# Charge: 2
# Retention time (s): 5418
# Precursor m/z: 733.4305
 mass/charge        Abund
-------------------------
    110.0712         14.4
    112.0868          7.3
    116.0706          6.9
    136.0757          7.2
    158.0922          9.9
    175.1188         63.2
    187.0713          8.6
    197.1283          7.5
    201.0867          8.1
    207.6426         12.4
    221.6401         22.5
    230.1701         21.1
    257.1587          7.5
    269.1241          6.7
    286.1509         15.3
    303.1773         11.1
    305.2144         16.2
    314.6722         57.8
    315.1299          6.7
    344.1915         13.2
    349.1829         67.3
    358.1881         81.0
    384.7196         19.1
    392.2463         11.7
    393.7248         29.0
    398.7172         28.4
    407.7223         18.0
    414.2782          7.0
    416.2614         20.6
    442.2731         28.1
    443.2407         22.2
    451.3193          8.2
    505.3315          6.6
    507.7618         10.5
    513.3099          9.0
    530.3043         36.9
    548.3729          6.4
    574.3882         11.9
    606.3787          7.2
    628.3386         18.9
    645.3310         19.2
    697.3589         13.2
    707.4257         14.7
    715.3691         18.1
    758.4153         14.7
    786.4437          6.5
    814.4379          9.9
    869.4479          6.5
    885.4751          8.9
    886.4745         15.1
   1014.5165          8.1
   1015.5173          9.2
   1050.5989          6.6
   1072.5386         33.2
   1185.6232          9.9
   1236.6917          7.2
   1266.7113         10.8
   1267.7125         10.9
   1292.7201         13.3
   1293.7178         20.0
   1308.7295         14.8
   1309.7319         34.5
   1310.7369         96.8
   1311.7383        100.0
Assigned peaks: Imm-R-17 at 112.0868; y1-17 at 158.0922; y1 at 175.1188; y2-17 at 286.1509; y2 at 303.1773; tag ion at 305.2144; y5-18^2 at 314.6722; b1 at 392.2463; y3 at 416.2614; b2 at 505.3315; b3 at 606.3787; y5-18 at 628.3386; b4 at 707.4257; b7 at 1050.5989
Assignment: (+304.21)-SLTTITELQR (99%)
Error: -0.5 ppm
Explained intensity: 21%
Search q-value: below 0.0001
Protein: Uveal autoantigen with coiled-coil domains and ankyrin repeats (UACA, Q9BZF9)
Location: 1296-1305
Order taken from the database: I5-E7
Apparently also in the isolation window: (+304.21)-HADSVAELGEQIDNLQR (3+, m/z 733.72): b2 at 513.3099; y4 at 530.3043; y5 at 645.3310; b4 at 715.3691; y6 at 758.4153; b5 at 814.4379; b6 at 885.4751; y7 at 886.4745; b7 at 1014.5165; y8 at 1015.5173; y9 at 1072.5386; y10 at 1185.6232

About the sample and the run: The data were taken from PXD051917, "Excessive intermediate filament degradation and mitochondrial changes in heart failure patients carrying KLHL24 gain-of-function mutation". This sample is of Homo sapiens origin. The protein sample was treated with trypsin for digestion. Fragment spectra were generated by HCD and measured on Orbitrap Exploris 480.